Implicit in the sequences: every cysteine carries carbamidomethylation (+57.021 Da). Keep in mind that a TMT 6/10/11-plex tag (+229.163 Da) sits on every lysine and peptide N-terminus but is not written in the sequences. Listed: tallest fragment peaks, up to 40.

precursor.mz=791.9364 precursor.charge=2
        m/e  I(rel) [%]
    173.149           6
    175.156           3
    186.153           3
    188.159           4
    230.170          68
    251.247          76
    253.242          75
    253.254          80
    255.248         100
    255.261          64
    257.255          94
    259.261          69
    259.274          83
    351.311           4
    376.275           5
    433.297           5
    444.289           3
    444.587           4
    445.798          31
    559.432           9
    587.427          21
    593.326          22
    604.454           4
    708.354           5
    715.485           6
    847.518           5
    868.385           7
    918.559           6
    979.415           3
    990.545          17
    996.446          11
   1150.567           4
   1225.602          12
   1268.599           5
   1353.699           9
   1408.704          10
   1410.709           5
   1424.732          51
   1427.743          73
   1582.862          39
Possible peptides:
- KQCDCGK (confidence 90%)
Formula: C57[13C]12H118N15[15N]3O19S2
Monoisotopic mass: 1581.8576 Da
Matched intensity: 21%
Bonds covered: 6 of 6
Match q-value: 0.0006
Precursor neutral mass: 1581.858 Da
Peaks accounted for: 230.170 -> whole tag, 376.275 -> y(1), 433.297 -> y(2), 559.432 -> a(1), 587.427 -> b(1), 593.326 -> y(3), 708.354 -> y(4), 715.485 -> b(2), 847.518 -> a(3), 868.385 -> y(5), 979.415 -> y(6)-NH3, 990.545 -> b(4), 996.446 -> y(6), 1150.567 -> b(5), 1582.862 -> precursor

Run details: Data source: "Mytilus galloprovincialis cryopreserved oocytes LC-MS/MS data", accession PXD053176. Taxonomy: Mytilus galloprovincialis. Experimental condition: material: oocytes; multiplexed conditions: seawater control, DMSO 1.5 M, ethylene glycol 1.5 M, each cryoprotectant with flash freezing or monitored slow freezing; fraction: 5. Proteins were digested with trypsin. The data come from LTQ Orbitrap Elite.